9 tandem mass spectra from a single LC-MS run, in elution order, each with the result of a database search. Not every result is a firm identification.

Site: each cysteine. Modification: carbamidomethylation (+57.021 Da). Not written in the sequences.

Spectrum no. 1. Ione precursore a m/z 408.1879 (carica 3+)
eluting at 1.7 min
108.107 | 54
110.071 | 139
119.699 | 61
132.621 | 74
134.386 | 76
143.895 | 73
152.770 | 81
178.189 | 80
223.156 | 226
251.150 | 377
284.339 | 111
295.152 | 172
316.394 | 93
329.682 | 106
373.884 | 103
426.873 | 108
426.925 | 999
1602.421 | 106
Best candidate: no reliable match

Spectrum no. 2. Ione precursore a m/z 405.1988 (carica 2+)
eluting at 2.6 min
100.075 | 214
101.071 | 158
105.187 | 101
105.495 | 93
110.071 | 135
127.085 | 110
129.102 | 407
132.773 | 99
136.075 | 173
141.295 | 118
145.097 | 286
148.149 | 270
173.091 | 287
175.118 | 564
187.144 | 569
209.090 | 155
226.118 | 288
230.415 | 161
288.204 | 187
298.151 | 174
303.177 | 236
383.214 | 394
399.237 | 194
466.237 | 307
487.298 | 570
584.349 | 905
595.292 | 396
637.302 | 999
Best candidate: ATGNYAGR - 65%
Ion assignments:
637.302 y6
175.118 y1
466.237 y4
173.091 b2
145.097 a2
303.177 y3
136.075 immonium Y

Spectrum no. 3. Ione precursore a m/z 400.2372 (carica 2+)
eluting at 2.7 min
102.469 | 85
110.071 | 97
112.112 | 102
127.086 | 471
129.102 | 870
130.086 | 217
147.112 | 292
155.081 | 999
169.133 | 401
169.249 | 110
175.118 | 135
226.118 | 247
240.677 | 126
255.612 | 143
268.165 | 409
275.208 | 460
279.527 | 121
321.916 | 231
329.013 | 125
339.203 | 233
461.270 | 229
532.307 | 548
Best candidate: no confident match

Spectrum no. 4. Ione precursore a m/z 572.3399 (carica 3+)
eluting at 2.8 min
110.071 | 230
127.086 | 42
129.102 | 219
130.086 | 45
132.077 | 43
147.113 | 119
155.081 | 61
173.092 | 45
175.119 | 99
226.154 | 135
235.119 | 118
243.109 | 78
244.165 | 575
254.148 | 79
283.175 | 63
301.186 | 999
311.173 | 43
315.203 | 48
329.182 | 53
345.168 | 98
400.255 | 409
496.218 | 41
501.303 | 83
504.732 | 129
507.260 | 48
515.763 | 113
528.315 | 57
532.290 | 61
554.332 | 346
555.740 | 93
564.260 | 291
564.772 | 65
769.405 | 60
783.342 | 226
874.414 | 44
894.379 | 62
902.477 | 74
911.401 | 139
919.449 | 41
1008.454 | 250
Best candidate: no reliable match

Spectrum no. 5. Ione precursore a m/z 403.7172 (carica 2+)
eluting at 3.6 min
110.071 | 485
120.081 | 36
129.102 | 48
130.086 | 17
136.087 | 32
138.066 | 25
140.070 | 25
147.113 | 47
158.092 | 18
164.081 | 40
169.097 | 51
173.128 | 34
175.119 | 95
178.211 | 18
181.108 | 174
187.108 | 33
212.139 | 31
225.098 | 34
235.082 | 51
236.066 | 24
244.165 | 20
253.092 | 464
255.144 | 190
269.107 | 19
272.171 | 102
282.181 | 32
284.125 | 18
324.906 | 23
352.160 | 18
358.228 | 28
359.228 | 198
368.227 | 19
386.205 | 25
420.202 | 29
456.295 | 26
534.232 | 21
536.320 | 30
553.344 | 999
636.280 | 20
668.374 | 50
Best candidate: unassigned

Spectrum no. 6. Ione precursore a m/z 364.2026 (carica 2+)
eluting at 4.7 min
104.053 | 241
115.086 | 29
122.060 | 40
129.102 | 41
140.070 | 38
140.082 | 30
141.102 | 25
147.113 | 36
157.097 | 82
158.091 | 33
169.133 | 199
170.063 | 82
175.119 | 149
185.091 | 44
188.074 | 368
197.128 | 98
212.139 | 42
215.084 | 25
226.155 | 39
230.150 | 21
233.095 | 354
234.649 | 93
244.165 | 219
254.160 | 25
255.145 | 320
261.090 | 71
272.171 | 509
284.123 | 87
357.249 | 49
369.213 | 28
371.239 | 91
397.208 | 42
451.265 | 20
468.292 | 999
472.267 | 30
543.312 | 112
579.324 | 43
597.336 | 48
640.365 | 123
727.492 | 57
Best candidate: APDSLPK - 50%
Ion assignments:
244.165 y2
284.123 b3
357.249 y3
129.102 y1-H2O
226.155 y2-H2O
147.113 y1
141.102 a2

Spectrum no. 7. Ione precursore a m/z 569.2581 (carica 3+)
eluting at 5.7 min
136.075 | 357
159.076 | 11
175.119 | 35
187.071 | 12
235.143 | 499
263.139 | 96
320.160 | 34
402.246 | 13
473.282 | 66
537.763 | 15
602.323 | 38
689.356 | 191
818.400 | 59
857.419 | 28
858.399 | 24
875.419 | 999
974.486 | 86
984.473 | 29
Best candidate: no peptide assigned

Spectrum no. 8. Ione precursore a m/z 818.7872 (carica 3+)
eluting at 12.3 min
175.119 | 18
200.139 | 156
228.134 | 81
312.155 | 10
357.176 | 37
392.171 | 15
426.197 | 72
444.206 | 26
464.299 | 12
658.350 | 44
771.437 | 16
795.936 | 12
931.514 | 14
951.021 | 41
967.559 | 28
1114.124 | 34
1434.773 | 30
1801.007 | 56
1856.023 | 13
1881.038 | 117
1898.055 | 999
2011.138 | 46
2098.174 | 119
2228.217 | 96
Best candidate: not identified

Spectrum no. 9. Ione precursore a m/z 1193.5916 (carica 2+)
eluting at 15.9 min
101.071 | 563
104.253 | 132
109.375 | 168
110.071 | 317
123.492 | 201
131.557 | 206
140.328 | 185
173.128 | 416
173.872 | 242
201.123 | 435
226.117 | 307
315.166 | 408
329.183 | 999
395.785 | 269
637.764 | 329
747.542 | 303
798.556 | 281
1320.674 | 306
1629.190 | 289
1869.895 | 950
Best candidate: not identified

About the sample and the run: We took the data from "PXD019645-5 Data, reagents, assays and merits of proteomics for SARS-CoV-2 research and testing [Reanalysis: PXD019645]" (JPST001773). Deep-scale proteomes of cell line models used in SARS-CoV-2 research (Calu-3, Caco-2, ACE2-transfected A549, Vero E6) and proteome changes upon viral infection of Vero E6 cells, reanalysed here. Cleaved with trypsin. What were the spectra measured on? Orbitrap Fusion Lumos.